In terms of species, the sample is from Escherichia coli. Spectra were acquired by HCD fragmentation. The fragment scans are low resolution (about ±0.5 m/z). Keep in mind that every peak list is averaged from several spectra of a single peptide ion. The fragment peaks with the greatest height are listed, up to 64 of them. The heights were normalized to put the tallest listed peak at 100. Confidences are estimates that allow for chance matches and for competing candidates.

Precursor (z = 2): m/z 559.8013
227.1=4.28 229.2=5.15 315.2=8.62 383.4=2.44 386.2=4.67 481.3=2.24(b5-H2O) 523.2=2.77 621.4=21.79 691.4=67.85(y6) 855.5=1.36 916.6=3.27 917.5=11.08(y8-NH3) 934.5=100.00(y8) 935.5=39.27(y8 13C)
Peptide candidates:
1) AIDQAGIQFR (60%)